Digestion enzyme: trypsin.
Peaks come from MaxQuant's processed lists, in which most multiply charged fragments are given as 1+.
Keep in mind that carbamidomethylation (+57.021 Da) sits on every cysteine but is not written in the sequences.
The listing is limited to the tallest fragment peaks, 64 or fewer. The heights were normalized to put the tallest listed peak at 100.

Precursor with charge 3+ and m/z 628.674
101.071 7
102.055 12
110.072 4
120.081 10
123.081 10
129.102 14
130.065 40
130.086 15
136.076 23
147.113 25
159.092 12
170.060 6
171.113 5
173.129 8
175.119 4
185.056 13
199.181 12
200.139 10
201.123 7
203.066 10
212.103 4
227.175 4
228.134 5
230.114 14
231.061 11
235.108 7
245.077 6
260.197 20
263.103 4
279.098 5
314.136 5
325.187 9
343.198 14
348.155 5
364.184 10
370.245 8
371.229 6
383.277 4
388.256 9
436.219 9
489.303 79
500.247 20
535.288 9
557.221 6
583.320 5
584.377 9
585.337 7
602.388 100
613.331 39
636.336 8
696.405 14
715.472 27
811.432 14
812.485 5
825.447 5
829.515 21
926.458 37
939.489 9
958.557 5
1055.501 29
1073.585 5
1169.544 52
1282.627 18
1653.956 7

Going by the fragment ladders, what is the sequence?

A neutral mass of 1883.000 Da follows from the precursor at m/z 628.674 with charge 3+.

From the C-terminus, the y series, with water plus one proton (19.018) as its origin:
y1 147.113: +128.095 = K
y2 260.197: +113.084 = L/I
y3 388.256: +128.059 = Q
y4 489.303: +101.047 = T
y5 602.388: +113.085 = L/I
y6 715.472: +113.084 = L/I
y7 829.515: +114.043 = N
y8 958.557: +129.042 = E
y9 1073.585: +115.028 = D
y? 1653.956: +580.371 = a gap, left open
Subtract the last y ion from the whole peptide (MH+): 230.05 = a gap consistent with D + D

b series, N-terminal end first, starting from the mass of a proton (1.007):
b2 231.061: +230.054 = a gap consistent with D + D
b4 500.247: +269.186 = a gap that fits L/I + R (order open)
b5 613.331: +113.084 = L/I
b7 811.432: +198.101 = a gap that fits P + T (order open)
b8 926.458: +115.026 = D
b9 1055.501: +129.043 = E
b10 1169.544: +114.043 = N
b11 1282.627: +113.083 = L/I

Combined: <gap 230.054><gap 269.186>L<gap 198.101>DENLLTQLK. These steps give only the mass of each gap. Each L may be isoleucine.

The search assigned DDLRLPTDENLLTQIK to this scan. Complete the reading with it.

DD weighs 230.054, for the gap of 230.054.
LR weighs 269.185, for the gap of 269.186.
PT weighs 198.100, for the gap of 198.101.
Calculated mass 1883.000 Da; observed 1883.000 Da.

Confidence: 99%
Interpreted peaks: 101.071 -> Imm-Q, 102.055 -> Imm-E, 129.102 -> y1-H2O, 130.086 -> y1-NH3, 147.113 -> y1, 199.181 -> internal-LL-CO, 200.139 -> internal-NL-CO, 203.066 -> a2, 212.103 -> internal-TQ-H2O, 227.175 -> internal-LL, 228.134 -> internal-NL, 230.114 -> internal-TQ, 231.061 -> b2, 245.077 -> internal-DE, 260.197 -> y2, 314.136 -> internal-PTD, 325.187 -> internal-LTQ-H2O, 343.198 -> internal-LTQ, 370.245 -> y3-H2O, 371.229 -> y3-NH3, 383.277 -> internal-LRL, 388.256 -> y3, 489.303 -> y4, 500.247 -> b4, 557.221 -> internal-PTDEN, 584.377 -> y5-H2O, 585.337 -> a5, 602.388 -> y5, 613.331 -> b5, 715.472 -> y6, 811.432 -> b7, 812.485 -> y7-NH3, 829.515 -> y7, 926.458 -> b8, 958.557 -> y8, 1055.501 -> b9, 1073.585 -> y9, 1169.544 -> b10, 1282.627 -> b11, 1653.956 -> y14